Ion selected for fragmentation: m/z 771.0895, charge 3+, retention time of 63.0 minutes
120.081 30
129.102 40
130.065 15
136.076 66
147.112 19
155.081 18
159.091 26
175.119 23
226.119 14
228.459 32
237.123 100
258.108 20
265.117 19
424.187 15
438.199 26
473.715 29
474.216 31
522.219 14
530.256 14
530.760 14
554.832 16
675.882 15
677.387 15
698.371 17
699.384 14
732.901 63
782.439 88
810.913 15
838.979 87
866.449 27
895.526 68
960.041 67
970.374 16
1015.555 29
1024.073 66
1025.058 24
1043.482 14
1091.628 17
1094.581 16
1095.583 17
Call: TYQELLVNQNPIAQPLASRR
Posterior probability: 0.90
Modifications: none
Elemental formula: C101H167N31O31
Theoretical neutral mass: 2310.2444 Da
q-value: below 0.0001
Source protein: H/ACA ribonucleoprotein complex subunit 2 (NHP2, Q9NX24)
Observed mass: 2310.247 Da
Peaks accounted for: [(175.119, "y1"), (554.832, "y10^2"), (675.882, "y12^2"), (732.901, "y13^2"), (782.439, "y14^2"), (838.979, "y15^2"), (895.526, "y16^2"), (960.041, "y17^2"), (1024.073, "y18^2"), (265.117, "b2"), (522.219, "b4"), (1091.628, "y10-NH3"), (1015.555, "y18-NH3^2"), (237.123, "a2"), (226.119, "internal-QP"), (258.108, "internal-QE"), (136.076, "immonium Y")]

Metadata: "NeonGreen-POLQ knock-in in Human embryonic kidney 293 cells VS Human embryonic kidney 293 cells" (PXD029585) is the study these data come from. Sample species: Homo sapiens. Sample conditions: strain: HEK-293T; material: nuclear extract; extract: mNeonGreen-Trap immunoprecipitation. The protein sample was treated with trypsin for digestion. Spectra from Orbitrap Exploris 480, fragmentation method HCD.